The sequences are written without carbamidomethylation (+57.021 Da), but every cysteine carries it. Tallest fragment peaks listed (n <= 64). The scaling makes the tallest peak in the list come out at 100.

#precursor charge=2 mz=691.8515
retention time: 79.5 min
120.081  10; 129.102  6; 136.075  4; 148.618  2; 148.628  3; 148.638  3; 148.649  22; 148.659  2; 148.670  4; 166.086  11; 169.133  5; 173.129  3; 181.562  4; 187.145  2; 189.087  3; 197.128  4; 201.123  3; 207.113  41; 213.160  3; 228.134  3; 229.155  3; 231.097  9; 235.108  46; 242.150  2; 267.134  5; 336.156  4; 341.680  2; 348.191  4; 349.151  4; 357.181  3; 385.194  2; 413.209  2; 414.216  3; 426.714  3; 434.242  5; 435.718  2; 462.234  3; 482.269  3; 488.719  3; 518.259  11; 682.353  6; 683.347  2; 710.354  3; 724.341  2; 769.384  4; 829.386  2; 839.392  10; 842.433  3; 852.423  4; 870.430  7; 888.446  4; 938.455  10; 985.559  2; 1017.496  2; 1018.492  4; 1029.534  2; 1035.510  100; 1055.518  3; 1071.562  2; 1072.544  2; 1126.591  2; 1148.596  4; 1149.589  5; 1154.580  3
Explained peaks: [(120.081, "imm(F)"), (166.086, "y1"), (169.133, "internal-PV-CO"), (189.087, "internal-ST"), (197.128, "internal-PV"), (207.113, "a2"), (235.108, "b2"), (267.134, "y2"), (336.156, "y3-H2O"), (348.191, "b3"), (482.269, "internal-PVER"), (518.259, "y9^2"), (682.353, "internal-PVERAE"), (710.354, "y6"), (839.392, "y7"), (938.455, "y8"), (1017.496, "y9-H2O"), (1018.492, "y9-NH3"), (1029.534, "b9"), (1035.510, "y9"), (1148.596, "y10"), (1149.589, "y10+i")]
Best hit: SFIPVERAESTF
P(correct): 99%
Other contenders: none
Modified residues: none | Molecular formula: C63H95N15O20 | Explained intensity: 65% | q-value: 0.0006 | Peptide ends: one end was not made by the enzyme | Order not fixed by the main ion series: S1-F2, R7-E9

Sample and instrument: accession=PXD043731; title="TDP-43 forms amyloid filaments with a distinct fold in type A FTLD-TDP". Species: Homo sapiens. Digest: chymotrypsin. How were the spectra acquired? On Orbitrap Eclipse, using HCD.